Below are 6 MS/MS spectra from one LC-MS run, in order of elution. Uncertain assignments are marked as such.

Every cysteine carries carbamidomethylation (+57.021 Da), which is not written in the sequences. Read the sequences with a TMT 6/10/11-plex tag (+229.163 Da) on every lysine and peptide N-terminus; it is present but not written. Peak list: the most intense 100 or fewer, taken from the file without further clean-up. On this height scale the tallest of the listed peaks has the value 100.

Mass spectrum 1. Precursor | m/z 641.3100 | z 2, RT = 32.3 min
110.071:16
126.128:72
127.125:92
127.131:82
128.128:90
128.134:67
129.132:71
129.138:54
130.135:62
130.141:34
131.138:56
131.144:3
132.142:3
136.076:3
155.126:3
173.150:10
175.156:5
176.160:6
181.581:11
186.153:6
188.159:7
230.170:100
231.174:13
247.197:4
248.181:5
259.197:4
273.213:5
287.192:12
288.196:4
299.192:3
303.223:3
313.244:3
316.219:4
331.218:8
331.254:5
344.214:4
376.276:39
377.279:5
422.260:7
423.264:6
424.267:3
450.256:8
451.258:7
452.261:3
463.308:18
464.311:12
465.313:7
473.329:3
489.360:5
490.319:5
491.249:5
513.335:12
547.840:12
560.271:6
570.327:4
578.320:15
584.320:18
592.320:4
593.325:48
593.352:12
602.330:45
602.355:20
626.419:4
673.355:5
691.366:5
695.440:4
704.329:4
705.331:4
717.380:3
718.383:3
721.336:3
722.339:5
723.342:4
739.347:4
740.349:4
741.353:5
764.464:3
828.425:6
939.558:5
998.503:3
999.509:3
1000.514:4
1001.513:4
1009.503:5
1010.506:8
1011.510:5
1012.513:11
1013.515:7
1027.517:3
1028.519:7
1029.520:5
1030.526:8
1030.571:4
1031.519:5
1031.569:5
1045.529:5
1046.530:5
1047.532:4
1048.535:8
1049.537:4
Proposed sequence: GYSS(+79.97)DSK
How sure: 85%
Theoretical neutral mass: 1280.6055 Da | Order taken from the database: S3-D5
Fragment annotation: 376.28 y1 +K | 463.31 y2 +S | 287.19 b1 +G | 450.26 b2 +Y | 721.34 b5-H3PO4 | 259.20 a1 | 422.26 a2 | 592.32 precursor-H3PO4++ | 136.08 imm(Y) | 230.17 tag ion | 126.13 reporter ion | 127.13 reporter ion | 127.13 reporter ion | 128.13 reporter ion | 128.13 reporter ion | 129.13 reporter ion | 129.14 reporter ion | 130.14 reporter ion | 130.14 reporter ion | 131.14 reporter ion | 131.14 reporter ion | 132.14 reporter ion iso1 | 231.17 tag ion iso1 | 288.20 b1 iso1 | 377.28 y1 iso1 | 464.31 y2 iso1 | 465.31 y2 iso2

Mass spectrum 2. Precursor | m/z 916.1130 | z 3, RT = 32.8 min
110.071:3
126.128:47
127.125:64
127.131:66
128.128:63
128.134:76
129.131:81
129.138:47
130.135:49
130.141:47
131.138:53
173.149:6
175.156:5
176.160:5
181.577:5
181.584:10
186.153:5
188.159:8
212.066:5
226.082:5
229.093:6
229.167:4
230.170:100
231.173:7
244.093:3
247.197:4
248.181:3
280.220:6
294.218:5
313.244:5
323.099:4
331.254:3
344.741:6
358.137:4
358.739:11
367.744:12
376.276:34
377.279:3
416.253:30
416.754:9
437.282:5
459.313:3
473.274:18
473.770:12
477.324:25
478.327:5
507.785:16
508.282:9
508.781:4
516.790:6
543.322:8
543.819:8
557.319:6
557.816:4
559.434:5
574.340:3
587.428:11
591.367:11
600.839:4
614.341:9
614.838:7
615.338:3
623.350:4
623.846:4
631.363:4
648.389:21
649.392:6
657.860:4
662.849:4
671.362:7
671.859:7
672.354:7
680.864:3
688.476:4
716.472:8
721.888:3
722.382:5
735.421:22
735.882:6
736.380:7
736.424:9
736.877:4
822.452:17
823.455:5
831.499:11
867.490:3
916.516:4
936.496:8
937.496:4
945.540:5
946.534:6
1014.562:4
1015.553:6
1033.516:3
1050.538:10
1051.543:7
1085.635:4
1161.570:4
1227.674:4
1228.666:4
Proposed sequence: KENDS(+79.97)VNNEQNNSSGNTK
How sure: 99%
Theoretical neutral mass: 2745.3175 Da | Order taken from the database: N3-D4, S5-Q10
Fragment annotation: 376.28 y1 +K | 477.32 y2 +T | 591.37 y3 +N | 648.39 y4 +G | 735.42 y5 +S | 822.45 y6 +S | 936.50 y7 +N | 1050.54 y8 +N | 587.43 b1 +K | 294.22 b1++ | 716.47 b2 +E | 358.74 b2++ | 945.54 b4 +ND | 473.27 b4++ | 459.31 y2-H2O | 574.34 y3-NH3 | 631.36 y4-NH3 | 1033.52 y8-NH3 | 1161.57 y9-NH3 | 1014.56 b5-H3PO4 | 507.79 b5-H3PO4++ | 557.32 b6-H3PO4++ | 1227.67 b7-H3PO4 | 614.34 b7-H3PO4++ | 671.36 b8-H3PO4++ | 735.88 b9-H3PO4++ | 559.43 a1 | 688.48 a2 | 226.08 int(EN-H2O) | 229.09 int(NN) | 244.09 int(EN) | 358.14 int(NNE) | 230.17 tag ion | 126.13 reporter ion | 127.13 reporter ion | 127.13 reporter ion | 128.13 reporter ion | 128.13 reporter ion | 129.13 reporter ion | 129.14 reporter ion | 130.14 reporter ion | 130.14 reporter ion | 131.14 reporter ion | 231.17 tag ion iso1 | 377.28 y1 iso1 | 478.33 y2 iso1 | 557.82 b6-H3PO4++ iso1 | 614.84 b7-H3PO4++ iso1 | 615.34 b7-H3PO4++ iso2 | 649.39 y4 iso1 | 671.86 b8-H3PO4++ iso1 | 672.35 b8-H3PO4++ iso2 | 736.38 b9-H3PO4++ iso1 | 736.42 y5 iso1 | 736.88 b9-H3PO4++ iso2 | 823.46 y6 iso1 | 937.50 y7 iso1 | 1051.54 y8 iso1

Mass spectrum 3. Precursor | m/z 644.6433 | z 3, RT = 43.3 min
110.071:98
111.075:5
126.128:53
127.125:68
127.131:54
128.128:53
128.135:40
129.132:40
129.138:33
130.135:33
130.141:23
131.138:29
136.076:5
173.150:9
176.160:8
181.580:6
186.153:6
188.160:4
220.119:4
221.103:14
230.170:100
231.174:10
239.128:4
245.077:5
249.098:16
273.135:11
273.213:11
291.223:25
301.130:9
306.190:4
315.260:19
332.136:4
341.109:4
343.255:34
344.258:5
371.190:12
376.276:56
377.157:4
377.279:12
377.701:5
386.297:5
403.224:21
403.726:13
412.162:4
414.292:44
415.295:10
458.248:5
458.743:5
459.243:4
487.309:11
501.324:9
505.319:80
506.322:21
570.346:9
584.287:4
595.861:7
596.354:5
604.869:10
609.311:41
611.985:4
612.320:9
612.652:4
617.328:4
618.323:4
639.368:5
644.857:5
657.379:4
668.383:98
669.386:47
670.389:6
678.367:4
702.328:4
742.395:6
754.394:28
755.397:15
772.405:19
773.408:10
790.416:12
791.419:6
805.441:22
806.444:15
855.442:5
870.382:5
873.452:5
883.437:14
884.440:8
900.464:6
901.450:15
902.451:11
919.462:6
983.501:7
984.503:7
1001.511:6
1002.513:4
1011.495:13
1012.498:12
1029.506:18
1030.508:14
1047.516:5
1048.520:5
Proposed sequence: IASSS(+79.97)DEQHYEK
How sure: 85%
Competing matches: IASS(+79.97)SDEQHYEK (confidence 15%)
The peaks do not settle the modification site.
Theoretical neutral mass: 1930.9079 Da | Order taken from the database: S4-D6, E7-Q8
Fragment annotation, assuming the first: 376.28 y1 +K | 505.32 y2 +E | 668.38 y3 +Y | 805.44 y4 +H | 403.22 y4++ | 343.26 b1 +I | 414.29 b2 +A | 501.32 b3 +S | 870.38 b6 +SS(+79.97)D | 487.31 y2-H2O | 458.25 y5-H2O++ | 458.74 y5-NH3++ | 570.35 b4-H2O | 657.38 b5-H3PO4 | 772.41 b6-H3PO4 | 901.45 b7-H3PO4 | 1029.51 b8-H3PO4 | 315.26 a1 | 386.30 a2 | 611.99 precursor-H3PO4+++ | 245.08 int(DE) | 273.14 int(HY-CO) | 301.13 int(HY) | 110.07 imm(H) | 136.08 imm(Y) | 230.17 tag ion | 126.13 reporter ion | 127.13 reporter ion | 127.13 reporter ion | 128.13 reporter ion | 128.14 reporter ion | 129.13 reporter ion | 129.14 reporter ion | 130.14 reporter ion | 130.14 reporter ion | 131.14 reporter ion | 111.08 imm(H) iso1 | 231.17 tag ion iso1 | 344.26 b1 iso1 | 377.28 y1 iso1 | 403.73 y4++ iso1 | 415.30 b2 iso1 | 459.24 y5-NH3++ iso1 | 506.32 y2 iso1 | 669.39 y3 iso1 | 670.39 y3 iso2 | 773.41 b6-H3PO4 iso1 | 806.44 y4 iso1 | 902.45 b7-H3PO4 iso1 | 1030.51 b8-H3PO4 iso1

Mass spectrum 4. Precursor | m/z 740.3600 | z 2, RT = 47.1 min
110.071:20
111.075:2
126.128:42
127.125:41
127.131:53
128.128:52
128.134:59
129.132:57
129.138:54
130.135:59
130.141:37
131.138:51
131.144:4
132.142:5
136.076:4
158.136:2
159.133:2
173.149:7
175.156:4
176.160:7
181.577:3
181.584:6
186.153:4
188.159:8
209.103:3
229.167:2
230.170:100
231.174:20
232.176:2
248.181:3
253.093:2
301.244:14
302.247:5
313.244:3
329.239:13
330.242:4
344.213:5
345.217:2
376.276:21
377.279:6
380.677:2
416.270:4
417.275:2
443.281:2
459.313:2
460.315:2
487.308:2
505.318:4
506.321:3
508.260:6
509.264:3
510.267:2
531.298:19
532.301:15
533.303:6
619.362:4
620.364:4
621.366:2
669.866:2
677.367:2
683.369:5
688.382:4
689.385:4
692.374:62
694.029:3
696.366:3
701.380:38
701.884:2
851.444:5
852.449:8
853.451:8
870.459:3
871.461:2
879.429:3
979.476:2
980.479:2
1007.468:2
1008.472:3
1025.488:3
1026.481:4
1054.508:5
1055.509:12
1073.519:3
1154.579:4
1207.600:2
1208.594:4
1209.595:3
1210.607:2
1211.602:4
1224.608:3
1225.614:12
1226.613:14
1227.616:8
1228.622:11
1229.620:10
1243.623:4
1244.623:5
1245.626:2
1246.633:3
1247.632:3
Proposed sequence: VSDYS(+79.97)NEK
How sure: 99%
Theoretical neutral mass: 1478.7060 Da | Order taken from the database: Y4-S5
Fragment annotation: 376.28 y1 +K | 505.32 y2 +E | 619.36 y3 +N | 329.24 b1 +V | 416.27 b2 +S | 531.30 b3 +D | 487.31 y2-H2O | 688.38 y4-H3PO4 | 851.44 y5-H3PO4 | 301.24 a1 | 136.08 imm(Y) | 230.17 tag ion | 126.13 reporter ion | 127.13 reporter ion | 127.13 reporter ion | 128.13 reporter ion | 128.13 reporter ion | 129.13 reporter ion | 129.14 reporter ion | 130.14 reporter ion | 130.14 reporter ion | 131.14 reporter ion | 131.14 reporter ion | 132.14 reporter ion iso1 | 231.17 tag ion iso1 | 232.18 tag ion iso2 | 302.25 a1 iso1 | 330.24 b1 iso1 | 377.28 y1 iso1 | 417.28 b2 iso1

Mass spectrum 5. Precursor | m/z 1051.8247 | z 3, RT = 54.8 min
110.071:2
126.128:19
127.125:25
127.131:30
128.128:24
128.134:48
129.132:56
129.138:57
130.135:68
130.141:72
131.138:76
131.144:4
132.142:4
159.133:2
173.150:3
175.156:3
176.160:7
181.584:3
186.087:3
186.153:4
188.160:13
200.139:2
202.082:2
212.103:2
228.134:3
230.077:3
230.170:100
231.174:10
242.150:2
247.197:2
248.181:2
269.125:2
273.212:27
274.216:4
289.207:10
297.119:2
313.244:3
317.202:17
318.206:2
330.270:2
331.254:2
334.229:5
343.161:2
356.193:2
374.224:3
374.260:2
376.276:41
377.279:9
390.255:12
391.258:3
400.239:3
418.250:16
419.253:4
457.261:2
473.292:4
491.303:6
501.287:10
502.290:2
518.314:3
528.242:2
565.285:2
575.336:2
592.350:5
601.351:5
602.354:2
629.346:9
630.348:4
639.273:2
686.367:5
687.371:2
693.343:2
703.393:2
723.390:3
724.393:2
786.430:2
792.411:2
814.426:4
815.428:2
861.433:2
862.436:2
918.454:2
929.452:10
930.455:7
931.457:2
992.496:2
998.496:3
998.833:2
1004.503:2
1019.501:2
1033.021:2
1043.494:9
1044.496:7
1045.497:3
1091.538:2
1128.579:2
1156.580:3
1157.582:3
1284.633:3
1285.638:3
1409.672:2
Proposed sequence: STM(+15.99)QGQDNIQINS(+79.97)ERATGSSMTDK
How sure: 75%
Competing matches: STM(+15.99)QGQDNIQINSERAT(+79.97)GSSMTDK (confidence 10%); STM(+15.99)QGQDNIQINSERATGSS(+79.97)MTDK (confidence 5%)
The peaks do not settle the modification site.
Fragment annotation, assuming the first: 376.28 y1 +K | 491.30 y2 +D | 592.35 y3 +T | 723.39 y4 +M | 317.20 b1 +S | 418.25 b2 +T | 565.29 b3 +M(+15.99) | 693.34 b4 +Q | 473.29 y2-H2O | 792.41 y5-H2O | 918.45 y15-H3PO4++ | 400.24 b2-H2O | 501.29 b3-CH4SO | 629.35 b4-CH4SO | 686.37 b5-CH4SO | 814.43 b6-CH4SO | 929.45 b7-CH4SO | 1043.49 b8-CH4SO | 1156.58 b9-CH4SO | 1284.63 b10-CH4SO | 289.21 a1 | 390.26 a2 | 343.16 int(DNI) | 356.19 int(NIQ) | 230.17 tag ion | 126.13 reporter ion | 127.13 reporter ion | 127.13 reporter ion | 128.13 reporter ion | 128.13 reporter ion | 129.13 reporter ion | 129.14 reporter ion | 130.14 reporter ion | 130.14 reporter ion | 131.14 reporter ion | 131.14 reporter ion | 132.14 reporter ion iso1 | 231.17 tag ion iso1 | 318.21 b1 iso1 | 377.28 y1 iso1 | 391.26 a2 iso1 | 419.25 b2 iso1 | 502.29 b3-CH4SO iso1 | 630.35 b4-CH4SO iso1 | 687.37 b5-CH4SO iso1 | 724.39 y4 iso1 | 815.43 b6-CH4SO iso1 | 930.46 b7-CH4SO iso1 | 931.46 b7-CH4SO iso2 | 1044.50 b8-CH4SO iso1 | 1045.50 b8-CH4SO iso2 | 1157.58 b9-CH4SO iso1 | 1285.64 b10-CH4SO iso1

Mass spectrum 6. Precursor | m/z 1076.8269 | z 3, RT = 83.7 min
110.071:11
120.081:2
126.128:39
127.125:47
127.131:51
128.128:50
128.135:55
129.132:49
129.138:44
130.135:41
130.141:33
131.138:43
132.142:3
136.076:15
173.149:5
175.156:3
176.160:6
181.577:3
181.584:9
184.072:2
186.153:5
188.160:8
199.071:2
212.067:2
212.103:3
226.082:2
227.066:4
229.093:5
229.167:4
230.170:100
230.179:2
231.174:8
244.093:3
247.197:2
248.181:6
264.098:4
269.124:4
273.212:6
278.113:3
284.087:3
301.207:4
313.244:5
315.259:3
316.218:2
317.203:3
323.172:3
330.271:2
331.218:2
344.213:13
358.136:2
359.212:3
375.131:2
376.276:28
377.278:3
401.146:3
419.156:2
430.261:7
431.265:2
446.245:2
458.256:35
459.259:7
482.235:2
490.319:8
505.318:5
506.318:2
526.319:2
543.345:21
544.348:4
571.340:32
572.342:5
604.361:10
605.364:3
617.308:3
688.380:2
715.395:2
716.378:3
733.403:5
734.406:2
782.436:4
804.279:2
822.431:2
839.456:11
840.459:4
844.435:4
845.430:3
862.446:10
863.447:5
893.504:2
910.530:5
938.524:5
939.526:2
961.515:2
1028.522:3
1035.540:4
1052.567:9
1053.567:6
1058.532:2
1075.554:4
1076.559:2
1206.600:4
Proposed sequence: NNLPNGVNPS(+79.97)EGYNNEMNVEENNK
How sure: 65%
Competing matches: NNLPNGVNPSEGY(+79.97)NNEMNVEENNK (confidence 35%)
The peaks do not settle the modification site.
Fragment annotation, assuming the first: 376.28 y1 +K | 490.32 y2 +N | 604.36 y3 +N | 733.40 y4 +E | 862.45 y5 +E | 961.52 y6 +V | 1206.60 y8 +MN | 344.21 b1 +N | 458.26 b2 +N | 571.34 b3 +L | 782.44 b5 +PN | 839.46 b6 +G | 938.52 b7 +V | 1052.57 b8 +N | 715.40 y4-H2O | 716.38 y4-NH3 | 844.44 y5-H2O | 1058.53 y7-NH3 | 822.43 b6-NH3 | 1035.54 b8-NH3 | 316.22 a1 | 430.26 a2 | 543.35 a3 | 910.53 a7 | 212.10 int(PN) | 226.08 int(NE-H2O) | 229.09 int(NN) | 244.09 int(NE) | 269.12 int(PNG) | 278.11 int(YN) | 358.14 int(NNE) | 375.13 int(NEM) | 482.24 int(PNGVN) | 136.08 imm(Y) | 230.17 tag ion | 126.13 reporter ion | 127.13 reporter ion | 127.13 reporter ion | 128.13 reporter ion | 128.14 reporter ion | 129.13 reporter ion | 129.14 reporter ion | 130.14 reporter ion | 130.14 reporter ion | 131.14 reporter ion | 132.14 reporter ion iso1 | 231.17 tag ion iso1 | 377.28 y1 iso1 | 431.27 a2 iso1 | 459.26 b2 iso1 | 544.35 a3 iso1 | 572.34 b3 iso1 | 605.36 y3 iso1 | 734.41 y4 iso1 | 840.46 b6 iso1 | 845.43 y5-H2O iso1 | 863.45 y5 iso1 | 939.53 b7 iso1 | 1053.57 b8 iso1

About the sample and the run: The analysed material came from Plasmodium falciparum 3D7. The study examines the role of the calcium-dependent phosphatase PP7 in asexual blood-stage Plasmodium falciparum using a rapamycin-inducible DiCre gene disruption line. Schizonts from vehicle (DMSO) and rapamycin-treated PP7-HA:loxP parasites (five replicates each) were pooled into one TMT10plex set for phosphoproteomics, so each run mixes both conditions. Saponin-lysed schizont pellets, urea lysis, LysC/trypsin digestion, TMT10plex labelling and pooling, SMOAC (TiO2 then Fe-NTA) phosphopeptide enrichment, basic reversed-phase fractionation; Orbitrap Eclipse with HCD MS2 or SPS-MS3 acquisition. The protease here was trypsin. Spectra were recorded on Orbitrap Eclipse using HCD fragmentation.